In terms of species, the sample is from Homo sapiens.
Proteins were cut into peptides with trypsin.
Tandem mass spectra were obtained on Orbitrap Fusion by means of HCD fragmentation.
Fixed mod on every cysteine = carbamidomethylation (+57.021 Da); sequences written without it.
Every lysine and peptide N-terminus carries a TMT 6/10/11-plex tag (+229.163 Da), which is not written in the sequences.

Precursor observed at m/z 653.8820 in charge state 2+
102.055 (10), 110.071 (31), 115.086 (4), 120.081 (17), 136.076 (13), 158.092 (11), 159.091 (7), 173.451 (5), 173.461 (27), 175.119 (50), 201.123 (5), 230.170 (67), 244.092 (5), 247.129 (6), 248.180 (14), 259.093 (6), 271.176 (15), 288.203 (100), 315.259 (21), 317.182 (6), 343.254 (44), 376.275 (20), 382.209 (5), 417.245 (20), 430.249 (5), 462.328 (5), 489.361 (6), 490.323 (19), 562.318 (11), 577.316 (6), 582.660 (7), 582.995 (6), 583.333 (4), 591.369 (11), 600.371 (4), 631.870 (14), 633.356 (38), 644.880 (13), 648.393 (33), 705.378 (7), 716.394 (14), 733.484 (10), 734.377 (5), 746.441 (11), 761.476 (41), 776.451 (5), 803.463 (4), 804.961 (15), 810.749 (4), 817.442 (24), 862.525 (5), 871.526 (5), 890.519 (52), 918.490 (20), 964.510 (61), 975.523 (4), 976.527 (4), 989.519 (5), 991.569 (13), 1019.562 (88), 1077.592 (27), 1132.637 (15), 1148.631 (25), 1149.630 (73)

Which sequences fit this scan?
LFTGIEELR
Probability: 99%

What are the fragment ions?
102.055 = immonium E; 120.081 = immonium F; 158.092 = y1-NH3; 175.119 = y1; 230.170 = intact tag; 259.093 = int. EE; 271.176 = y2-NH3; 288.203 = y2; 315.259 = a1; 343.254 = b1; 417.245 = y3; 462.328 = a2; 490.323 = b2; 591.369 = b3; 644.880 = parent-H2O^2; 648.393 = b4; 716.394 = y6; 733.484 = a5; 761.476 = b5; 817.442 = y7; 862.525 = a6; 890.519 = b6; 964.510 = y8; 991.569 = a7; 1019.562 = b7; 1132.637 = b8

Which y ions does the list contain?
y1, y2, y3, y6, y7 and y8.

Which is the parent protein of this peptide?
Testis-specific serine kinase substrate (TSKS, Q9UJT2), residues 323 to 331.